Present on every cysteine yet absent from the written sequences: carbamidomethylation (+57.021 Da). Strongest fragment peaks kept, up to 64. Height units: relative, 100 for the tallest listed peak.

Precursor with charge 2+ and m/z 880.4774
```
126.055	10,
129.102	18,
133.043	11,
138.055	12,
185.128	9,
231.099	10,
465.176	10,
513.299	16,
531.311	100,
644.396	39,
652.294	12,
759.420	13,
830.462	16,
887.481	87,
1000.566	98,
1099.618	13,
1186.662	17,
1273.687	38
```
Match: LASTNSSVLGADLPSSLK
Est. probability: 99%
Runners-up: none close
Mods: none
Error: +2.2 ppm
Share of listed intensity explained: 85%
Annotation: 129.10 (y1-H2O), 185.13 (b2), 513.30 (y5-H2O), 531.31 (y5), 644.40 (y6), 759.42 (y7), 830.46 (y8), 887.48 (y9), 1000.57 (y10), 1186.66 (y12), 1273.69 (y13)

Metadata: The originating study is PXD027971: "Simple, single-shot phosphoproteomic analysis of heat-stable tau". Species listed for the study: Macaca mulatta and Rattus norvegicus. Sample details: material: dorsolateral prefrontal cortex; time: 7 years of age; age group: young; extract: heat-stable fraction, total lysate (unenriched). The digesting enzyme was trypsin. Source instrument: Q Exactive.